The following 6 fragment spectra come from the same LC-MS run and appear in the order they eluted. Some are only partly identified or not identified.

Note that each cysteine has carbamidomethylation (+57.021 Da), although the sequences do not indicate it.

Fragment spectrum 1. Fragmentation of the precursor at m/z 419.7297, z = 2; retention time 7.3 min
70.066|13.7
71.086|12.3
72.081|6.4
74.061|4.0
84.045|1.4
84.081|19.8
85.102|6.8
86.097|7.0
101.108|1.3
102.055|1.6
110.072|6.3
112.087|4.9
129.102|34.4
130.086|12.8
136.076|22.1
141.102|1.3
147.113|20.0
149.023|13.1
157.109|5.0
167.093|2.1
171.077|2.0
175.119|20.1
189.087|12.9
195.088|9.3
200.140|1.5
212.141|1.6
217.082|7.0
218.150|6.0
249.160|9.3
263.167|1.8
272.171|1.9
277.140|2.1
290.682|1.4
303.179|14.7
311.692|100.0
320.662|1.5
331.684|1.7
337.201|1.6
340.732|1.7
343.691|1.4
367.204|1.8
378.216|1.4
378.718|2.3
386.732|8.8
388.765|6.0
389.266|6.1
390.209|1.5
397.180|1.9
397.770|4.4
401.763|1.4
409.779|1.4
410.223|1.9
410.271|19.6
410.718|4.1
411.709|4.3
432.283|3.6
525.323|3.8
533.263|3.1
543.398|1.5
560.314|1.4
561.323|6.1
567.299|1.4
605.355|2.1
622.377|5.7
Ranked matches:
1. SEPPRPR - 0.75
2. something else - 0.25
Peak annotations: 70.066 [P immonium]; 84.045 [E-H2O immonium]; 102.055 [E immonium]; 112.087 [R-NH3 immonium]; 157.109 [y1-H2O]; 175.119 [y1]; 189.087 [a2]; 217.082 [b2]; 263.167 [y4²⁺]; 272.171 [y2]; 303.179 [y5-NH3²⁺]; 311.692 [y5²⁺]; 367.204 [y6-H2O²⁺]; 410.718 [p-H2O²⁺]; 525.323 [y4]; 567.299 [b5]; 605.355 [y5-NH3]; 622.377 [y5]

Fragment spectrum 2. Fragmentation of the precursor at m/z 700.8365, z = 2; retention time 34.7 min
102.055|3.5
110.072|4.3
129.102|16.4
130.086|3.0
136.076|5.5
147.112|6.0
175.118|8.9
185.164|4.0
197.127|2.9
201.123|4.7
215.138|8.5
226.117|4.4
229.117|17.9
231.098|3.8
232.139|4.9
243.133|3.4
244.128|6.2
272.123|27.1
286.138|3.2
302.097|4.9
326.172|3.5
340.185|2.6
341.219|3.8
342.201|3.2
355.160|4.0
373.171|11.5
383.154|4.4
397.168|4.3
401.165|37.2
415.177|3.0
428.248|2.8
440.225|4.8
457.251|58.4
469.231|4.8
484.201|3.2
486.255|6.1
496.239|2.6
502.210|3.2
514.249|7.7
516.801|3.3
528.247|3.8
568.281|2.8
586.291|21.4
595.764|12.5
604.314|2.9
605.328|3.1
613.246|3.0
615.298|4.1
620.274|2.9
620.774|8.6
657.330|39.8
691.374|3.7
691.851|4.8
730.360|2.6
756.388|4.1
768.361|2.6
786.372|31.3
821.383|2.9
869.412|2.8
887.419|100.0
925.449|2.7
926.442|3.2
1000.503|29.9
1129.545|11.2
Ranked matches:
1. GDVEITEAEPQGR - 0.99
Calculated mass: 1399.6579 Da; Mass error: +0.4 ppm; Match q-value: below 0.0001; From protein: Lamin Dm0 (100122279, A0A7M7GAW3); Location: 461-473
Peak annotations: 102.055 [E immonium]; 175.118 [y1]; 197.127 [IT-H2O internal]; 201.123 [VE-CO internal]; 215.138 [IT internal]; 226.117 [PQ internal]; 229.117 [VE internal]; 231.098 [TE internal]; 232.139 [y2]; 243.133 [EI internal]; 244.128 [a3]; 272.123 [b3]; 342.201 [VEI internal]; 355.160 [EPQ internal]; 373.171 [a4]; 383.154 [b4-H2O]; 401.165 [b4]; 440.225 [y4-NH3]; 457.251 [y4]; 486.255 [a5]; 496.239 [b5-H2O]; 514.249 [b5]; 568.281 [y5-H2O]; 586.291 [y5]; 615.298 [b6]; 657.330 [y6]; 768.361 [y7-H2O]; 786.372 [y7]; 869.412 [y8-H2O]; 887.419 [y8]; 1000.503 [y9]; 1129.545 [y10]

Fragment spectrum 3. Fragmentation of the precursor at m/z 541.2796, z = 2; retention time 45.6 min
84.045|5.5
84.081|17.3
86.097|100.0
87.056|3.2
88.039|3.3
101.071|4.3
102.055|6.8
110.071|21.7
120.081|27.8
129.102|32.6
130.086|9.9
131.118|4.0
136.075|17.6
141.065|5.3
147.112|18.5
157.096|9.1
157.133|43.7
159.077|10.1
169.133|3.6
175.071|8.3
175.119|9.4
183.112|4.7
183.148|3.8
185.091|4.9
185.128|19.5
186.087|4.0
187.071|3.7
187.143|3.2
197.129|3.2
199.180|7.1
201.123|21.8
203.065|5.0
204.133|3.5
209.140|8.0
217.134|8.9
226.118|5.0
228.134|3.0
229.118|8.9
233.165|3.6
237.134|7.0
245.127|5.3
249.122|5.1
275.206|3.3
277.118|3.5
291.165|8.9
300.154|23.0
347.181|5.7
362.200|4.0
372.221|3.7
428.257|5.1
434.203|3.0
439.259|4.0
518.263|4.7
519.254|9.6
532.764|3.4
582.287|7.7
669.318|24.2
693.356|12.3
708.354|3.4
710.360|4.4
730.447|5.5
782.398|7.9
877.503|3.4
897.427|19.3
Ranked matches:
1. ALDISGYASGK - 0.99
Calculated mass: 1080.5451 Da; Mass error: -0.5 ppm; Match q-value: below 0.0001
Peak annotations: 84.081 [K-NH3 immonium]; 86.097 [L/I immonium]; 88.039 [D immonium]; 129.102 [y1-H2O]; 130.086 [y1-NH3]; 136.075 [Y immonium]; 141.065 [AS-H2O internal]; 147.112 [y1]; 157.133 [a2]; 159.077 [AS internal]; 183.112 [IS-H2O internal]; 185.128 [b2]; 201.123 [IS internal]; 204.133 [y2]; 229.118 [LD internal]; 291.165 [y3]; 300.154 [b3]; 362.200 [y4]; 532.764 [p-NH3²⁺]; 582.287 [y6]; 669.318 [y7]; 782.398 [y8]; 897.427 [y9]

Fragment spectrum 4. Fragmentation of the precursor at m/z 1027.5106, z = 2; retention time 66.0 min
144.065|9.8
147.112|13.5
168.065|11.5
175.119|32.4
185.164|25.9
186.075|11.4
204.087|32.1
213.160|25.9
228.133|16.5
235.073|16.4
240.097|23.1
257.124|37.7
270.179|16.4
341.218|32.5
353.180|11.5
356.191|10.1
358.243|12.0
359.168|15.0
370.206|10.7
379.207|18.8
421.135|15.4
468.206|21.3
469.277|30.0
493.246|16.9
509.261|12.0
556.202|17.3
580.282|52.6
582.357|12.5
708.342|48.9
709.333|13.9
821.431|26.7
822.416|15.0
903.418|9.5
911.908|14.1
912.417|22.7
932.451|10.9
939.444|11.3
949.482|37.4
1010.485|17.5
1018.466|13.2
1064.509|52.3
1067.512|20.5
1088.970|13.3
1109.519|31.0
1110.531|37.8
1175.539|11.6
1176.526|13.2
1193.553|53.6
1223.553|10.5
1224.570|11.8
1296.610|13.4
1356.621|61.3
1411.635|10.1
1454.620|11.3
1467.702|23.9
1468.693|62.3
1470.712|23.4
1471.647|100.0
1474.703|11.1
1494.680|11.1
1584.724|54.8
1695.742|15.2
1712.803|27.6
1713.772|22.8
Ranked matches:
1. IVQQLDYEDQLQSNGFR with an M+1 precursor - 0.90
Calculated mass: 2051.9912 Da
Peak annotations: 175.119 [y1]; 185.164 [a2]; 213.160 [b2]; 228.133 [VQ internal]; 257.124 [QQ internal]; 341.218 [b3]; 356.191 [VQQ internal]; 370.206 [QQL internal]; 379.207 [y3]; 469.277 [b4]; 493.246 [y4]; 580.282 [y5]; 582.357 [b5]; 708.342 [y6]; 821.431 [y7]; 911.908 [y15-H2O²⁺]; 912.417 [y15-NH3²⁺]; 932.451 [y8-NH3]; 949.482 [y8]; 1064.509 [y9]; 1175.539 [y10-H2O]; 1176.526 [y10-NH3]; 1193.553 [y10]; 1356.621 [y11]; 1454.620 [y12-NH3]; 1471.647 [y12]; 1584.724 [y13]; 1695.742 [y14-NH3]; 1712.803 [y14]

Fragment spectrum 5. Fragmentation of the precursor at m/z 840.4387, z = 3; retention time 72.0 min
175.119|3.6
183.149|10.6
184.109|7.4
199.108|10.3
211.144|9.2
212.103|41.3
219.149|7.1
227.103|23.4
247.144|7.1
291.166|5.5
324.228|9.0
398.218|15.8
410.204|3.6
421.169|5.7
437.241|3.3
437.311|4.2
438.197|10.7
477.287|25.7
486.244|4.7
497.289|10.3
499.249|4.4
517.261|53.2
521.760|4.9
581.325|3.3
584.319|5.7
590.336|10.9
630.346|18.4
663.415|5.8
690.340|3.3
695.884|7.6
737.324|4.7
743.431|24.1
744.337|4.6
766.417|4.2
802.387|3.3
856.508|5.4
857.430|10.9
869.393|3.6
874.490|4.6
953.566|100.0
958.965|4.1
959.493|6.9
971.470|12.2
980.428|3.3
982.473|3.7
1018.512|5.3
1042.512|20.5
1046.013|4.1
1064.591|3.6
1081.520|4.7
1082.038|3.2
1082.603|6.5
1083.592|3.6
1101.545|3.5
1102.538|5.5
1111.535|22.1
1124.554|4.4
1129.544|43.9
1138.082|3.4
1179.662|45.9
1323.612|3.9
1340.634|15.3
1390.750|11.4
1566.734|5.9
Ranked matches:
1. FIHVSCLNASPNPEPILLPEGSK - 0.99
Calculated mass: 2518.2890 Da; Mass error: +2.1 ppm; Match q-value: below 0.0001; From protein: NADH dehydrogenase [ubiquinone] 1 alpha subcomplex subunit 9, mitochondrial (100117594, A0A7M6W8F5); Location: 168-190
Peak annotations: 183.149 [PI-CO internal]; 184.109 [PN-CO internal]; 199.108 [PE-CO internal]; 211.144 [PI internal]; 212.103 [PN internal]; 227.103 [PE internal]; 291.166 [y3]; 324.228 [PIL internal]; 398.218 [b3]; 437.241 [PEPI internal]; 437.311 [PILL internal]; 438.197 [PNPE internal]; 477.287 [y9²⁺]; 486.244 [b8²⁺]; 497.289 [b4]; 499.249 [y5-H2O]; 517.261 [y5]; 521.760 [b9²⁺]; 581.325 [y11-H2O²⁺]; 584.319 [b5]; 590.336 [y11²⁺]; 630.346 [y6]; 695.884 [y13²⁺]; 743.431 [y7]; 744.337 [b6]; 856.508 [y8]; 857.430 [b7]; 953.566 [y9]; 959.493 [y18-H2O²⁺]; 971.470 [b8]; 1042.512 [b9]; 1064.591 [y10-H2O]; 1082.603 [y10]; 1101.545 [a10]; 1111.535 [b10-H2O]; 1129.544 [b10]; 1179.662 [y11]; 1323.612 [b12-NH3]; 1340.634 [b12]; 1390.750 [y13]; 1566.734 [b14]

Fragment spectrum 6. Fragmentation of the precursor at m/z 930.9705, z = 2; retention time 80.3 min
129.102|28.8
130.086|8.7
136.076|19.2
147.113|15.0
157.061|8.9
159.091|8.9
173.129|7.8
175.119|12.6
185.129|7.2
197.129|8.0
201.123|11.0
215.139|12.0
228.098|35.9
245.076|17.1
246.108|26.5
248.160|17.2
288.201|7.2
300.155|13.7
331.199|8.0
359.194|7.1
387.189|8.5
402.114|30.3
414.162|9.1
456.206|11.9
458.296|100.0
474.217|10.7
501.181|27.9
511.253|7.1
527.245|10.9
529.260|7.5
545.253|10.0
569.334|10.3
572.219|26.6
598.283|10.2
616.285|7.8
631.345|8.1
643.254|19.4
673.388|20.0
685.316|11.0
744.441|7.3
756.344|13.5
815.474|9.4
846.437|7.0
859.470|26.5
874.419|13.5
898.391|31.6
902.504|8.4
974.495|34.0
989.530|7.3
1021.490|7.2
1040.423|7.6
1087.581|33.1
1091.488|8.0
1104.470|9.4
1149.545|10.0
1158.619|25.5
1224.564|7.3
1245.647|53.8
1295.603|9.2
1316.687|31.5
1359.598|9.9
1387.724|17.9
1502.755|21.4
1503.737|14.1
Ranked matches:
1. SSALDAASALDWSQPLTK - 0.99
Calculated mass: 1859.9265 Da; Mass error: -0.0 ppm; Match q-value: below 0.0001
Peak annotations: 129.102 [y1-H2O]; 130.086 [y1-NH3]; 147.113 [y1]; 157.061 [b2-H2O]; 159.091 [W immonium]; 185.129 [AL internal]; 197.129 [LT-H2O internal]; 215.139 [LT internal]; 228.098 [b3-H2O]; 246.108 [b3]; 248.160 [y2]; 300.155 [ALD internal]; 331.199 [a4]; 359.194 [b4]; 387.189 [SALD internal]; 456.206 [b5-H2O]; 458.296 [y4]; 474.217 [b5]; 527.245 [b6-H2O]; 545.253 [b6]; 569.334 [y5-NH3]; 598.283 [b7-H2O]; 616.285 [b7]; 673.388 [y6]; 685.316 [b8-H2O]; 756.344 [b9-H2O]; 859.470 [y7]; 974.495 [y8]; 1087.581 [y9]; 1158.619 [y10]; 1245.647 [y11]; 1316.687 [y12]; 1387.724 [y13]; 1502.755 [y14]

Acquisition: Sample source (organism): Nasonia vitripennis. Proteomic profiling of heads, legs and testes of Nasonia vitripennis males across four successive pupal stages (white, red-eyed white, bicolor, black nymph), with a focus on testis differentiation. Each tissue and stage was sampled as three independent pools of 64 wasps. Proteins were subjected to digestion with trypsin. Instrument of acquisition: Q Exactive HF.